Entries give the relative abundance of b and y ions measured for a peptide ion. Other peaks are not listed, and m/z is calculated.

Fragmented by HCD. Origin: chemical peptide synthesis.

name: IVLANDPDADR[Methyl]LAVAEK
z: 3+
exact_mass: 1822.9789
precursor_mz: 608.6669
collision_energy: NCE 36
mz | int % | ion
147.113 | 22 | y1
213.160 | 59 | b2
276.155 | 12 | y2
326.244 | 6 | b3
347.193 | 23 | y3
446.261 | 7 | y4
493.785 | 13 | y9^2
517.298 | 4 | y5
551.299 | 2 | y10^2
599.825 | 100 | y11^2
630.382 | 2 | y6
657.338 | 12 | y12^2
714.360 | 19 | y13^2
749.878 | 28 | y14^2
800.499 | 8 | y7
806.420 | 25 | y15^2
855.955 | 3 | y16^2
915.526 | 2 | y8
986.563 | 10 | y9
1101.590 | 5 | y10
1198.643 | 35 | y11
1313.670 | 6 | y12
1427.713 | 3 | y13

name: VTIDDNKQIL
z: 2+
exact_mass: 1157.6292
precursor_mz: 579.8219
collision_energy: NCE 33
mz | int % | ion
132.102 | 32 | y1
201.123 | 100 | b2
245.186 | 22 | y2
373.245 | 5 | y3
429.234 | 5 | b4
457.733 | 4 | b8^2
501.340 | 11 | y4
544.261 | 5 | b5
615.382 | 9 | y5
658.304 | 6 | b6
730.409 | 14 | y6
786.399 | 29 | b7
845.436 | 42 | y7
914.458 | 85 | b8
958.520 | 27 | y8
1027.542 | 8 | b9
1059.568 | 15 | y9

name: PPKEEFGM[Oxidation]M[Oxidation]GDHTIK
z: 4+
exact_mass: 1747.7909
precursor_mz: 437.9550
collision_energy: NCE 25
mz | int % | ion
147.113 | 20 | y1
226.629 | 1 | b4^2
249.655 | 9 | y4^2
260.197 | 5 | y2
291.150 | 5 | b5^2
323.208 | 1 | b3
341.153 | 4 | y9^3
361.245 | 7 | y3
364.684 | 10 | b6^2
390.176 | 5 | y10^3
393.195 | 4 | b7^2
409.197 | 7 | y7^2
463.525 | 7 | b12^3
466.713 | 4 | b8^2
476.204 | 5 | y12^3
482.715 | 5 | y8^2
497.208 | 13 | b13^3
498.303 | 8 | y4
511.226 | 26 | y9^2
518.902 | 3 | y13^3
534.902 | 3 | b14^3
551.253 | 100 | y14^3
581.293 | 8 | b5
584.760 | 14 | y10^2
613.330 | 4 | y5
626.255 | 4 | b11^2
649.281 | 1 | y11^2
670.352 | 10 | y6
694.784 | 5 | b12^2
713.802 | 9 | y12^2
728.361 | 1 | b6
745.308 | 6 | b13^2
777.850 | 4 | y13^2
817.387 | 5 | y7

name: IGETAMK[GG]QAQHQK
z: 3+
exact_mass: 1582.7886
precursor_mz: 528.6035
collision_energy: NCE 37
mz | int % | ion
147.113 | 29 | y1
171.113 | 45 | b2
275.171 | 44 | y2
412.230 | 68 | y3
491.265 | 28 | y7^2
540.289 | 29 | y4
556.785 | 50 | y8^2
592.304 | 37 | y9^2
611.326 | 96 | y5
642.828 | 46 | y10^2
707.349 | 43 | y11^2
735.860 | 57 | y12^2
739.385 | 82 | y6
981.522 | 100 | y7
1112.563 | 87 | y8
1183.600 | 30 | y9

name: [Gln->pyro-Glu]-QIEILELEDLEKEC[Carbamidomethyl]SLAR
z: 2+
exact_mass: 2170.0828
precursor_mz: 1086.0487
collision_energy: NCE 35
mz | int % | ion
175.119 | 18 | y1
225.123 | 21 | b2
246.156 | 7 | y2
354.166 | 81 | b3
359.240 | 4 | y3
446.272 | 8 | y4
467.250 | 100 | b4
580.334 | 45 | b5
606.303 | 20 | y5
610.801 | 6 | y10^2
675.322 | 5 | y11^2
709.377 | 19 | b6
731.864 | 13 | y12^2
735.345 | 25 | y6
796.385 | 11 | y13^2
822.461 | 4 | b7
852.927 | 16 | y14^2
863.440 | 41 | y7
909.469 | 6 | y15^2
992.483 | 27 | y8
1105.567 | 33 | y9
1220.594 | 39 | y10
1349.637 | 49 | y11
1462.721 | 49 | y12
1591.763 | 40 | y13
1704.847 | 22 | y14

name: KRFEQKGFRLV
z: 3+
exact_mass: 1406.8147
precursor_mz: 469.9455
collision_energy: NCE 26
mz | int % | ion
118.086 | 5 | y1
345.190 | 5 | b5^2
360.232 | 8 | y6^2
409.238 | 54 | b6^2
424.261 | 16 | y7^2
437.748 | 8 | b7^2
534.340 | 12 | y4
561.314 | 30 | b4
562.317 | 11 | y9^2
591.361 | 100 | y5
640.367 | 7 | y10^2
689.373 | 23 | b5
719.456 | 18 | y6

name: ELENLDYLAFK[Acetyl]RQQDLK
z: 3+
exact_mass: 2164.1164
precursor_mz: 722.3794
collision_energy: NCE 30
mz | int % | ion
147.113 | 15 | y1
243.134 | 20 | b2
260.197 | 52 | y2
372.177 | 4 | b3
375.224 | 5 | y3
503.282 | 3 | y4
552.812 | 10 | y8^2
588.330 | 28 | y9^2
599.304 | 2 | b5
631.341 | 3 | y5
644.872 | 31 | y10^2
726.404 | 63 | y11^2
783.917 | 100 | y12^2
787.442 | 6 | y6
840.459 | 42 | y13^2
897.481 | 46 | y14^2
957.548 | 7 | y7
962.002 | 48 | y15^2
1018.544 | 4 | y16^2
1104.616 | 9 | y8
1175.653 | 14 | y9
1288.737 | 4 | y10
1534.790 | 2 | b12
1566.828 | 1 | y12

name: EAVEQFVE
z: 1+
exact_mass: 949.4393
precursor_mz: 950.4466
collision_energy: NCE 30
mz | int % | ion
148.060 | 17 | y1
201.087 | 100 | b2
300.155 | 66 | b3
429.198 | 58 | b4
522.256 | 22 | y4
557.257 | 50 | b5
704.325 | 58 | b6
803.393 | 19 | b7

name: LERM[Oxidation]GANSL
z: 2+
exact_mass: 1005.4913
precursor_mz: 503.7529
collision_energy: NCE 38
mz | int % | ion
132.102 | 82 | y1
219.134 | 100 | y2
243.134 | 23 | b2
333.177 | 6 | y3
337.668 | 6 | b6^2
394.690 | 9 | b7^2
399.235 | 28 | b3
438.206 | 8 | b8^2
603.292 | 19 | b5
674.329 | 71 | b6
764.372 | 10 | y7
788.372 | 51 | b7
875.404 | 19 | b8
893.415 | 10 | y8